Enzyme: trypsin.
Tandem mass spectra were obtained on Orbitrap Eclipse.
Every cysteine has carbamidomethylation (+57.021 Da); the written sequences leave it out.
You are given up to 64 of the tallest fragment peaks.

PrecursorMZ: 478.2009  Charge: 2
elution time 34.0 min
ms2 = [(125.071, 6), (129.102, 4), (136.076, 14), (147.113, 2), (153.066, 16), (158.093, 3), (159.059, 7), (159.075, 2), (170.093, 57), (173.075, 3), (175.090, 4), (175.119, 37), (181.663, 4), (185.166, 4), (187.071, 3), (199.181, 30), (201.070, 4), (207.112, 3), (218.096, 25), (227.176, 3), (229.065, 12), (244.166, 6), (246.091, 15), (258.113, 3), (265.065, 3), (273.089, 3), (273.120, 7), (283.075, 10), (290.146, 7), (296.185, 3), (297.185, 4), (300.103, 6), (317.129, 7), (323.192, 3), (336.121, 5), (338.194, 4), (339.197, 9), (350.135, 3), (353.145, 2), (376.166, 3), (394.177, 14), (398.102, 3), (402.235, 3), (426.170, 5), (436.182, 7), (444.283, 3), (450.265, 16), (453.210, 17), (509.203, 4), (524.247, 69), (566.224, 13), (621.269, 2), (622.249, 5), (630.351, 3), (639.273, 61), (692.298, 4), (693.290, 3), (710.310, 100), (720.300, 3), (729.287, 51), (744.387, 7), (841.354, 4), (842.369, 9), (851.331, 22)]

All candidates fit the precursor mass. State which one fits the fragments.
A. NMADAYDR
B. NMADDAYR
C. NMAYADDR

Chosen: A (NMADAYDR). Matched ions (b and y): 9 for A, 7 for B and 7 for C.

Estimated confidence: high, 99%
Fragment assignments:
m/z 136.076: immonium Y
m/z 158.093: y1-NH3
m/z 175.119: y1
m/z 187.071: internal-AD
m/z 218.096: a2
m/z 229.065: b2-NH3
m/z 246.091: b2
m/z 273.120: y2-NH3
m/z 290.146: y2
m/z 300.103: b3-NH3
m/z 317.129: b3
m/z 350.135: internal-DAY
m/z 436.182: y3-NH3
m/z 453.210: y3
m/z 524.247: y4
m/z 621.269: y5-H2O
m/z 622.249: y5-NH3
m/z 639.273: y5
m/z 692.298: y6-H2O
m/z 693.290: y6-NH3
m/z 710.310: y6
m/z 841.354: y7
Another precursor seems to contribute: IIYGDCSK (2+), giving y1 147.113, b2 227.176, y3 394.177, y4 509.203, y5 566.224, y6 729.287, y7 842.369